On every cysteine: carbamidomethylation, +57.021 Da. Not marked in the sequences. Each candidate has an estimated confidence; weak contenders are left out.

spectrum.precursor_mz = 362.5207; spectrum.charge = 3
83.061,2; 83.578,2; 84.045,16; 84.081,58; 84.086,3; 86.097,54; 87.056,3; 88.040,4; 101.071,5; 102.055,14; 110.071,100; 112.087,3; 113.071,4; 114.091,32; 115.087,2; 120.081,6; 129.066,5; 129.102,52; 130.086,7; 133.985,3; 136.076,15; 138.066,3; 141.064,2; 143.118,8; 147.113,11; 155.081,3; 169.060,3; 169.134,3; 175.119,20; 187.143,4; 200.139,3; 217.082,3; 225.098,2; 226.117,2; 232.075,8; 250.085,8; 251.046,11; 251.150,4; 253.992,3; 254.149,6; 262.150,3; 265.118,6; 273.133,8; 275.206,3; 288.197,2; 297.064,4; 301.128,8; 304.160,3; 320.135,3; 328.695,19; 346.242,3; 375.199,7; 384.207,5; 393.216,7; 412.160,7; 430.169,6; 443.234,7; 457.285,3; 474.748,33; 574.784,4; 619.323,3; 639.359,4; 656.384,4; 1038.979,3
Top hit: HYEPVRER
Conf.: confident, 99%
Molecular formula: C47H72N16O14
Backbone bonds with an ion: 5 of 7
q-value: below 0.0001
Peak identities:
immonium E-H2O	84.05
immonium E	102.06
immonium H	110.07
immonium R-NH3	112.09
immonium Y	136.08
y1	175.12
a2	273.13
b2	301.13
y2	304.16
y5++	328.70
y6-H2O++	384.21
y6++	393.22
b3-H2O	412.16
b3	430.17
y3-NH3	443.23
y7++	474.75
y5-NH3	639.36
y5	656.38

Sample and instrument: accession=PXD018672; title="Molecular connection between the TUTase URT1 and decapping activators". The material is from Arabidopsis thaliana. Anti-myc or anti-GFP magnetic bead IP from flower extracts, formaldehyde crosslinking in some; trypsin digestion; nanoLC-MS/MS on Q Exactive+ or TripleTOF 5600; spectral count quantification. Digestion: trypsin.